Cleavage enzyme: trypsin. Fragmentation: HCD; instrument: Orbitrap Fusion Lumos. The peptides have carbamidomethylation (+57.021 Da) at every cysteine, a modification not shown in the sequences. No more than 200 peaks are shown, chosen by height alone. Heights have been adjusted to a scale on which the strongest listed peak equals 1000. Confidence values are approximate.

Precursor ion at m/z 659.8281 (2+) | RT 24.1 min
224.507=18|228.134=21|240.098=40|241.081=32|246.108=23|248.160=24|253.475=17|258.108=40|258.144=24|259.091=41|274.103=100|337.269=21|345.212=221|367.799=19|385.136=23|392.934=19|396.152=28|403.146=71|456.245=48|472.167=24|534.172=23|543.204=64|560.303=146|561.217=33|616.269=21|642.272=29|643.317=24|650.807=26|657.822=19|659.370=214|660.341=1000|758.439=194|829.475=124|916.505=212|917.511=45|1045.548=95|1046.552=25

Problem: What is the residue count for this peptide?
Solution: Number of residues: 13.

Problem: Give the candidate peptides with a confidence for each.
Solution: SGEESAVVSQPTK, probability 0.99

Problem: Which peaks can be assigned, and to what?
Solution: 241.08 int. EE-18 | 246.11 a_3 | 248.16 y_2 | 258.14 int. SAV | 259.09 int. EE | 274.10 b_3 | 345.21 y_3 | 385.14 b_4-18 | 403.15 b_4 | 456.25 y_4-17 | 472.17 b_5-18 | 543.20 b_6-18 | 560.30 y_5 | 561.22 b_6 | 642.27 b_7-18 | 758.44 y_7 | 829.48 y_8 | 916.51 y_9 | 917.51 y_9 M+1 | 1045.55 y_10 | 1046.55 y_10 M+1

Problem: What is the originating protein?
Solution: Vacuolar protein sorting-associated protein 20-like protein (CTHT_0002570, G0RZD4, Chaetomium thermophilum), residues 186 to 198.

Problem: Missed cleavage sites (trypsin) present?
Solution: No site was missed.

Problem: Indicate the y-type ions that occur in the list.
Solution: y2, y3, y5, y7, y8, y9 and y10.